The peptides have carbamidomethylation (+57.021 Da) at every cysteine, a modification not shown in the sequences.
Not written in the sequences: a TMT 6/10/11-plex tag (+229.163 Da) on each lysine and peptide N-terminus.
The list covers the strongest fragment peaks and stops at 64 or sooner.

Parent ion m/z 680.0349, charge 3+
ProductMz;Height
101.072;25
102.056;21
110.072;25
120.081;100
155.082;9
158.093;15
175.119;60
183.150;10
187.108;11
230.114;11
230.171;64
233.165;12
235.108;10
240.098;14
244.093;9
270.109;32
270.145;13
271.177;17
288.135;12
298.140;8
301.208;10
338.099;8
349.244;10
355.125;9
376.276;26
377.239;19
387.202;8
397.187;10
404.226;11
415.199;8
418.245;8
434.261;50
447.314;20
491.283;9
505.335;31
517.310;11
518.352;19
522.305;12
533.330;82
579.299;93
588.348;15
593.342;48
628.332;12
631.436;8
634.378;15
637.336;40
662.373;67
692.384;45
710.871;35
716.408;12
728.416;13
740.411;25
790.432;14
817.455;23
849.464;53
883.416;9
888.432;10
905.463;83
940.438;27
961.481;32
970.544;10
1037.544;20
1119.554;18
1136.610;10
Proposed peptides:
- AYDLPGDFLTQALTQR 99%
Modifications: only the fixed ones; Molecular formula: C89[13C]4H145N22[15N]O28; Mass error: +4.6 ppm; Share of listed intensity explained: 35%; Cleavages seen: 10 of 15; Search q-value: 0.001; Taxon: Mus musculus; Measured neutral mass: 2037.083 Da
Peaks accounted for:
120.081 → imm F
579.299 → b(3)
230.171 → intact tag
175.119 → y(1)
692.384 → b(4)
270.109 → internal-PGD
961.481 → b(7)
101.072 → imm Q
817.455 → y(7)
588.348 → y(5)
158.093 → y(1)-NH3
716.408 → y(6)
404.226 → y(3)
517.310 → y(4)
301.208 → b(1)
387.202 → y(3)-NH3

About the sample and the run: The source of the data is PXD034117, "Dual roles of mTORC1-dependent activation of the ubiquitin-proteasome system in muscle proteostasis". In terms of species, the sample is from Mus musculus. Recorded for this sample: material: skeletal muscle. The enzyme used for digestion was trypsin. Recorded on Q Exactive HF.